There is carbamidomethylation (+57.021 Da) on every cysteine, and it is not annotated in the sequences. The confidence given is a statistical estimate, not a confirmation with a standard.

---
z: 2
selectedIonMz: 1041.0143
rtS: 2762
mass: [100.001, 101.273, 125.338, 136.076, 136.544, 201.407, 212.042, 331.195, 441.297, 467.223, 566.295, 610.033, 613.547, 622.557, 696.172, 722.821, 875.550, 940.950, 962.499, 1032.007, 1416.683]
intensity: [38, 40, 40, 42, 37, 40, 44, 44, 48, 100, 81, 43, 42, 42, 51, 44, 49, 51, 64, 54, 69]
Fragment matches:
y9	962.50
y13	1416.68
y17 2+	940.95
b4	467.22
b5	566.30
precursor-H2O 2+	1032.01
Best candidate: SLHEVVSTHETGSSDVLQR
Est. probability: 0.90
PTMs: none | Precursor mass error: -2.1 ppm | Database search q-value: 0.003 | Taxon: Marchantia polymorpha | Stretches of unproven order: S1-L2, H3-E4, S7-E10, T11-R19

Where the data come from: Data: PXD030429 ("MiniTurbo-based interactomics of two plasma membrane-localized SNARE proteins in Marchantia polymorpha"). Derived from Marchantia polymorpha. The proteins were cleaved with trypsin. Acquisition: HCD on Q Exactive.